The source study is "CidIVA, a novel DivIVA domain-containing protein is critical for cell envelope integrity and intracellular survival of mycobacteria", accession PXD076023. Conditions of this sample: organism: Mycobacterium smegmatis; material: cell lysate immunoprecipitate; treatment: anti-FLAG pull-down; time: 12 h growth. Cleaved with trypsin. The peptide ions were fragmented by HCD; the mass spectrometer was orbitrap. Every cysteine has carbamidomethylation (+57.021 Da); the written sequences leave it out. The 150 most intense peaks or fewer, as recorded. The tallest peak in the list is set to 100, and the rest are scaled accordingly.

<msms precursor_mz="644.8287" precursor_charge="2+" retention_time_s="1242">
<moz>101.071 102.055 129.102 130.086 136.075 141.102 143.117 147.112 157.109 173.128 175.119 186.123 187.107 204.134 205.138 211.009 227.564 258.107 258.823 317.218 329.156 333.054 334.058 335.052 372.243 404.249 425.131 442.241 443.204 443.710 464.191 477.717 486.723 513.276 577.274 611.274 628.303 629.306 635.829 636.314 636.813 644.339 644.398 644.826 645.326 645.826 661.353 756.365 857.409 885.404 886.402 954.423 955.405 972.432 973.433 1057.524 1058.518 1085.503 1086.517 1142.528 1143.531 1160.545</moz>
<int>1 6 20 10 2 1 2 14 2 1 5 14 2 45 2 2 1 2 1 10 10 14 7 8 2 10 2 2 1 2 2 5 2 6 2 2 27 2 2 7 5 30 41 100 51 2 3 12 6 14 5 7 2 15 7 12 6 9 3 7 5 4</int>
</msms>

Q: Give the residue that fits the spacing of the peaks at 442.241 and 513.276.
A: The gap equals 71.035 and corresponds to alanine (A), which has a residue mass of 71.037.

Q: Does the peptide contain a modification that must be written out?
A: No modification to report.

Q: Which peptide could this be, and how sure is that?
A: RGDLADQESLGK
How sure: almost certain

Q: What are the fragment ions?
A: 101.071 -> imm Q | 102.055 -> imm E | 129.102 -> y1-18 | 130.086 -> y1-17 | 147.112 -> y1 | 186.123 -> y2-18 | 187.107 -> y2-17 | 204.134 -> y2 | 205.138 -> y2+i | 258.107 -> int(QE) | 317.218 -> y3 | 329.156 -> b3 | 404.249 -> y4 | 442.241 -> b4 | 443.204 -> b8^2 | 443.710 -> b8^2+i | 477.717 -> b9-18^2 | 486.723 -> b9^2 | 513.276 -> b5 | 611.274 -> b6-17 | 628.303 -> b6 | 629.306 -> b6+i | 636.314 -> prec-17^2 | 636.813 -> prec-17^2+i | 644.826 -> prec^2 | 645.326 -> prec^2+i | 645.826 -> prec^2+2i | 661.353 -> y6 | 756.365 -> b7 | 857.409 -> a8 | 885.404 -> b8 | 886.402 -> b8+i | 954.423 -> b9-18 | 955.405 -> b9-17 | 972.432 -> b9 | 973.433 -> b9+i | 1057.524 -> y10-18 | 1142.528 -> b11 | 1143.531 -> b11+i